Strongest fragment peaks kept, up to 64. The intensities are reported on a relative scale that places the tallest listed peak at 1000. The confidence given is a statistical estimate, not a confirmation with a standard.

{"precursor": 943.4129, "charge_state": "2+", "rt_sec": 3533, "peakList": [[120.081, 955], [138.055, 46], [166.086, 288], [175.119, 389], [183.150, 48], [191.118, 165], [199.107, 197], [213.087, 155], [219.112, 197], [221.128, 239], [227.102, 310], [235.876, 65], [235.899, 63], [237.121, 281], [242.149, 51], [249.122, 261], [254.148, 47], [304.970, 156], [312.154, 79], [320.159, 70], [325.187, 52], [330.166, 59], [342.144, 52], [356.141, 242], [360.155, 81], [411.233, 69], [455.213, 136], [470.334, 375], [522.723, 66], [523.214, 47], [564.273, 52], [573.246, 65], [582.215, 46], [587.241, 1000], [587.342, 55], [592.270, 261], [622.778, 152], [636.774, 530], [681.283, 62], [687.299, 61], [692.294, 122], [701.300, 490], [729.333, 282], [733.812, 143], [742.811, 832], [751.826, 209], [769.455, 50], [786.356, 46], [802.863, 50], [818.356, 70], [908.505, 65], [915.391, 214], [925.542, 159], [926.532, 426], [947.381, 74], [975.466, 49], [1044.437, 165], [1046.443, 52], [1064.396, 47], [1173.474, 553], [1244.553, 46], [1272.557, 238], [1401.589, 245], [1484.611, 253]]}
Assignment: PEEVHHGEEEVETFAF [99%]
Modified residues: none
Chemical formula: C84H116N20O30
Share of listed intensity explained: 72%
Bond coverage: 14 of 15
Source protein: Heat shock protein HSP 90-beta (Hsp90ab1, P11499)
Protein positions: 2-17
Organism: Mus musculus
Peak identities: 587.241 b10(2+); 120.081 imm F; 742.811 b13-H2O(2+); 1173.474 b10; 636.774 b11(2+); 701.300 b12(2+); 227.102 b2; 166.086 y1; 729.333 b6; 237.121 y2; 592.270 b5; 249.122 int(TF); 1484.611 b13-H2O; 1401.589 b12; 356.141 b3; 221.128 int(TF-CO); 1272.557 b11; 915.391 b8; 751.826 b13(2+); 219.112 y2-H2O; 199.107 a2; 1044.437 b9; 455.213 b4; 692.294 b12-H2O(2+); 312.154 int(VET-H2O); 320.159 int(TFA); 522.723 b9(2+); 330.166 int(VET); 564.273 a5; 1244.553 a11; 786.356 b7

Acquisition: Organism: Mus musculus. Experimental condition: material: male germ cells; fraction: fraction 5. The digesting enzyme was trypsin. The spectra come from Q Exactive HF, and fragmentation was by HCD.